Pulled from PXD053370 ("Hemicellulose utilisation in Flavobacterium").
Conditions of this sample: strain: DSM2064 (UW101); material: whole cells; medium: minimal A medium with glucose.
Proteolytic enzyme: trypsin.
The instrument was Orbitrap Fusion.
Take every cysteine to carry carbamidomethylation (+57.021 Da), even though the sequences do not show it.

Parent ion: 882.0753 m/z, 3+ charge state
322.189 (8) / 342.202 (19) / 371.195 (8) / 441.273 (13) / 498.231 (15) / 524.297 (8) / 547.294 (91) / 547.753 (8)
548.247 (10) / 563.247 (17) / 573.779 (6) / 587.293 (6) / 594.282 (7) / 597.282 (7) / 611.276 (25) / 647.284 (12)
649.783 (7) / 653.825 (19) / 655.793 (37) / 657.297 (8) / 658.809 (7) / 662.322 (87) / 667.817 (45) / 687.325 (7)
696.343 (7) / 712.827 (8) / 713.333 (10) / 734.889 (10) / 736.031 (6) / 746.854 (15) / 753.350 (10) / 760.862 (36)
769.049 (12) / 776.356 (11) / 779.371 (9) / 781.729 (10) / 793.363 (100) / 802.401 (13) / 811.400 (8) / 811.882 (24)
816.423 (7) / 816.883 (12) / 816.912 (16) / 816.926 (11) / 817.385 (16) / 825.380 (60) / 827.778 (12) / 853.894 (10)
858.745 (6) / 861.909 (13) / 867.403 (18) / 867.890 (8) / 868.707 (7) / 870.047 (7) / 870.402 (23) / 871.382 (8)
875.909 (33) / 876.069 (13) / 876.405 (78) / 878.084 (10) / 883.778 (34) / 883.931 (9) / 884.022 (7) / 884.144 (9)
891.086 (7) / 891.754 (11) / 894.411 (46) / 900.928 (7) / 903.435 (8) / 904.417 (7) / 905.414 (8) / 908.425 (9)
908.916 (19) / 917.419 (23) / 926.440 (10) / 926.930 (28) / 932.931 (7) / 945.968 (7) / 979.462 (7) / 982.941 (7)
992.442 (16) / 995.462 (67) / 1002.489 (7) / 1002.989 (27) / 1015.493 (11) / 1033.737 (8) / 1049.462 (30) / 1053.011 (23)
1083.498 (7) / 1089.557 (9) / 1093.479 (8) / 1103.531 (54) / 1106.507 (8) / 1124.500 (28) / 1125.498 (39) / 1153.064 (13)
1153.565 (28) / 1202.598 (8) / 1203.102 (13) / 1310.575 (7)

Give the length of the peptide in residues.
Peptide length = 22 residues.

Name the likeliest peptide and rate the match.
  YKGLGEMNAEQLWETTMDPQFR [almost certain, 99%]

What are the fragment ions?
322.189  y2
498.231  y8^2
547.294  y4
611.276  b11^2
647.284  y10-NH3^2
655.793  y10^2
658.809  b12-H2O^2
662.322  y5
667.817  b12^2
760.862  b13^2
776.356  y12^2
779.371  b7
793.363  y6
825.380  b14^2
867.403  b15-NH3^2
867.890  y14-NH3^2
875.909  b15^2
876.069  prec-H2O^3
876.405  y14^2
894.411  y7
917.419  b16-H2O^2
926.440  b16^2
982.941  b17-H2O^2
995.462  y8
1049.462  b18^2
1093.479  b10
1124.500  y9
1310.575  y10

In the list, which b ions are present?
b7, b10, b11, b12, b13, b14, b15, b16 and b18.

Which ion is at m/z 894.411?
The ion y7 accounts for m/z 894.411: the last 7 residues (TMDPQFR), charge 1+.

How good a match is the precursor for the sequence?
Calculated m/z 882.0772 implies an error of -2.1 ppm.